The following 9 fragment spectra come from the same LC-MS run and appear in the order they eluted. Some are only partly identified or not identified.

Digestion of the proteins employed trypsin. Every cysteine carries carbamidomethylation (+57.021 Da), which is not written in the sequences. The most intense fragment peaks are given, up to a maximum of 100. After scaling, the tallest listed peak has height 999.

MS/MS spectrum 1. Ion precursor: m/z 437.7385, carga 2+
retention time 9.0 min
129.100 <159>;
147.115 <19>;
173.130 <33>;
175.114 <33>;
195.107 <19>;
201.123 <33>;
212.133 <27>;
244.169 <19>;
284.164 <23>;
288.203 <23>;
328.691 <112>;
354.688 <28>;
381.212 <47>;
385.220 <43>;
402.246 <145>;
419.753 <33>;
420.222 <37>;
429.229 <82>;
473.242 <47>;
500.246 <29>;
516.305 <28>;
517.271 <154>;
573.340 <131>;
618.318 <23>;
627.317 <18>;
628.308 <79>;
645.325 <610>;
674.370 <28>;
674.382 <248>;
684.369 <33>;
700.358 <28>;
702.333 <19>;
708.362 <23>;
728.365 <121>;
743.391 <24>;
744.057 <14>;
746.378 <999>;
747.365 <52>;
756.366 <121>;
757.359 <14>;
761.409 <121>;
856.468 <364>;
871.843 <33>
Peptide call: KTQDNIR, near certain
Precursor error: -5.0 ppm | Intensity explained: 56% | Stretches of unproven order: none
Fragment matches:
- y2, 288.203
- y3-NH3, 385.220
- y3, 402.246
- p-NH3 2+, 429.229
- b4, 473.242
- y4-NH3, 500.246
- y4, 517.271
- y5-H2O, 627.317
- y5-NH3, 628.308
- y5, 645.325
- b6, 700.358
- y6-H2O, 728.365
- y6, 746.378

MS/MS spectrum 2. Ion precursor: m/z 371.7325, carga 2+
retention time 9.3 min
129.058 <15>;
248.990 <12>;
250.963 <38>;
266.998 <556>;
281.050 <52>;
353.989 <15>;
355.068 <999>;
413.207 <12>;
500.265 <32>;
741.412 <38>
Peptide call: KAATVPR, toss-up
Fragment matches: -

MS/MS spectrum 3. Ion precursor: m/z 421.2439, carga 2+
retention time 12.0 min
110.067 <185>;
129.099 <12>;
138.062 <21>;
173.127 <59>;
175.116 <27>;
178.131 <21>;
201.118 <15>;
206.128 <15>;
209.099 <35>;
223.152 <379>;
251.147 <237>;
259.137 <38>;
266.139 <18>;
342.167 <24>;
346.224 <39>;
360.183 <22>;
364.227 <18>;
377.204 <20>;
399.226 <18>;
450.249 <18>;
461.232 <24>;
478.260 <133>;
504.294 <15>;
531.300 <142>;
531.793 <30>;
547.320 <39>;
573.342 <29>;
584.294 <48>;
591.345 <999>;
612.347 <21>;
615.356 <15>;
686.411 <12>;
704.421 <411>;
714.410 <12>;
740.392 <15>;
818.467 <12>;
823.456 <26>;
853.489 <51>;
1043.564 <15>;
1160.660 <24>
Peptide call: HIITTTR, likely
Fragment matches:
- imm(H), 110.067
- y1, 175.116
- a2, 223.152
- b2, 251.147
- y2-NH3, 259.137
- b3-H2O, 346.224
- y3-NH3, 360.183
- b3, 364.227
- y3, 377.204
- y4-NH3, 461.232
- y4, 478.260
- y5, 591.345
- y6-H2O, 686.411
- y6, 704.421

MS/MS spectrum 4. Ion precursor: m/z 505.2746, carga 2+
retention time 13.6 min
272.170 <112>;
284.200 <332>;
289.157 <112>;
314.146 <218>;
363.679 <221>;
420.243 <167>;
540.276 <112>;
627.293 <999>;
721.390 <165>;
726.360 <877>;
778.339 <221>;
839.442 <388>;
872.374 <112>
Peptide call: GIIVSNHGGR, very likely
Precursor error: -11.7 ppm | Intensity explained: 82% | Stretches of unproven order: G1-I2, S5-H7, G8-R10
Fragment matches:
- b3, 284.200
- y3, 289.157
- y6 2+, 314.146
- y7 2+, 363.679
- y6, 627.293
- b7, 721.390
- y7, 726.360
- y8, 839.442

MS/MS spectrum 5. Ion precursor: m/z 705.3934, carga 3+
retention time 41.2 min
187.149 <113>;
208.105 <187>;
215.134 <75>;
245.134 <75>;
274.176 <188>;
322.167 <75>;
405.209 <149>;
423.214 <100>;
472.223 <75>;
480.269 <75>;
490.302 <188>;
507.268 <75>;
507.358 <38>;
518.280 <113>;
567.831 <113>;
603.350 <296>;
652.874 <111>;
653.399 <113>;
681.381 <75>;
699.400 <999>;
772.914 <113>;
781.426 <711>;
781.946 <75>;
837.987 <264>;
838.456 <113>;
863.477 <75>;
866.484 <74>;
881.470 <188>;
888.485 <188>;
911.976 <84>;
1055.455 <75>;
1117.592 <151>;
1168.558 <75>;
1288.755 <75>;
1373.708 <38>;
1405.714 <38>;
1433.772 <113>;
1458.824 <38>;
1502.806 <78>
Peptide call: QPLTIQEVAPRPVGPQEVR, very likely
Precursor error: -2.8 ppm | Intensity explained: 61% | Stretches of unproven order: Q1-L3, T4-I5, P10-R11, P12-R19
Fragment matches:
- b2-H2O, 208.105
- y10 2+, 567.831
- y11 2+, 603.350
- y12 2+, 652.874
- a6, 653.399
- b6, 681.381
- p-H2O 3+, 699.400
- y14-NH3 2+, 772.914
- y14 2+, 781.426
- y8-H2O, 863.477
- y8, 881.470
- y16 2+, 888.485
- b17-H2O 2+, 911.976
- y10-NH3, 1117.592
- y13, 1433.772

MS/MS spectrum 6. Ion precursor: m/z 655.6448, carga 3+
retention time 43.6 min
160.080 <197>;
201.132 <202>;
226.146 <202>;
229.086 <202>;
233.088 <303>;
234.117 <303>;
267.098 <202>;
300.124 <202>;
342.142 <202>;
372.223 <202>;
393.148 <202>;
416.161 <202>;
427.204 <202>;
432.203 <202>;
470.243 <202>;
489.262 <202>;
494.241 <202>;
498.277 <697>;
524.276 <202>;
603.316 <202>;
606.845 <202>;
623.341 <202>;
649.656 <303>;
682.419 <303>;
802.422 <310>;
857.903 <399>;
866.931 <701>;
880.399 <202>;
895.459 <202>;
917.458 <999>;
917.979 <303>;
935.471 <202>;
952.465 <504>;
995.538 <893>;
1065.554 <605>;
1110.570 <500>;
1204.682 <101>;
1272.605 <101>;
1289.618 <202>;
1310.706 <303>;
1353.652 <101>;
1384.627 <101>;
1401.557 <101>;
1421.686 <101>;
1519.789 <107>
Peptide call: MTESVQSHIGSLNWGYR, very likely
Precursor error: -4.3 ppm | Intensity explained: 36% | Stretches of unproven order: S4-Q6, S7-H8, S11-N13, W14-R17
Fragment matches:
- y9-H2O 2+, 524.276
- p-H2O 3+, 649.656
- y14 2+, 802.422
- y15-H2O 2+, 857.903
- y15 2+, 866.931
- y7, 895.459
- y16 2+, 917.458
- y8, 952.465
- y9, 1065.554
- y11-NH3, 1272.605
- y11, 1289.618
- b13, 1384.627

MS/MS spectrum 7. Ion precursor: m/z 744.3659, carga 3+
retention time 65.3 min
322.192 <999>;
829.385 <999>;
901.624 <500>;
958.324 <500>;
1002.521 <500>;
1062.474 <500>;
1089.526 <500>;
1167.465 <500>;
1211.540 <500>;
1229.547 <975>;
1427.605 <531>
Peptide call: LEGGVAYNVVPATMSASFDFR, toss-up
Fragment matches:
- y2, 322.192
- y7, 829.385
- b10, 1002.521
- y11-H2O, 1211.540
- y11, 1229.547

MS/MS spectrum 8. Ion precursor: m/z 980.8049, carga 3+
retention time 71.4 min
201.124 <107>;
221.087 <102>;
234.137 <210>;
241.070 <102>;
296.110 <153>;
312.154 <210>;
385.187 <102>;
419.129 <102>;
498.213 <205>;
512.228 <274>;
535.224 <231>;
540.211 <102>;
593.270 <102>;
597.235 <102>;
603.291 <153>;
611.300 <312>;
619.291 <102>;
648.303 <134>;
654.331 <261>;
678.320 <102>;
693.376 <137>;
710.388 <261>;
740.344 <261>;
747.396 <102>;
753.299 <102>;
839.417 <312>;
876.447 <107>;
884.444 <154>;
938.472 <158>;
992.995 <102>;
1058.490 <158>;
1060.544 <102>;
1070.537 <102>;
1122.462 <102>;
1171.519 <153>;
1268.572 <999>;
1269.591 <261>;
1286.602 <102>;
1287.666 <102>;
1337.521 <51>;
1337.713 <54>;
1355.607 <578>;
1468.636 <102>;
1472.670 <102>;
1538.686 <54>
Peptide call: VEPDVAEVVGYQWLSPSEATECFLSK, very likely
Precursor error: +1.0 ppm | Intensity explained: 53% | Stretches of unproven order: V1-A6, G10-Q12, S17-E21, C22-K26
Fragment matches:
- a2, 201.124
- internal PDV, 312.154
- internal GYQW, 535.224
- b6, 611.300
- y5, 654.331
- y12 2+, 678.320
- b7, 740.344
- b8, 839.417
- b9, 938.472
- y10, 1171.519
- y11, 1268.572
- b12-NH3, 1269.591
- b12, 1286.602
- y12, 1355.607
- b13, 1472.670

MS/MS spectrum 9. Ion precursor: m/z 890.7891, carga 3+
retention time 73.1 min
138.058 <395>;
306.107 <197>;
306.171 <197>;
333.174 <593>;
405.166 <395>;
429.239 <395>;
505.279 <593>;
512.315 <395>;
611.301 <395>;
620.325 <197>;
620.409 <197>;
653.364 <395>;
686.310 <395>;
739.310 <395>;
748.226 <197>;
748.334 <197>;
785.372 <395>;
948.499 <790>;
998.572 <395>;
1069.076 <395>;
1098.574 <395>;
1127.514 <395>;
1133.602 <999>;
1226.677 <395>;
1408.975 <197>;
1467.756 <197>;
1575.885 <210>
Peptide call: AM[+15.9949]SVEQLTDVLINEILHGADGTSIK, very likely
Precursor error: -4.8 ppm | Intensity explained: 27% | Stretches of unproven order: A1-S3, Q6-L7, T8-L11, I12-A19, D20-K25
Fragment matches:
- b3, 306.107
- y6, 620.325
- y18 2+, 948.499
- y20 2+, 1069.076
- y21 2+, 1133.602
- y14, 1467.756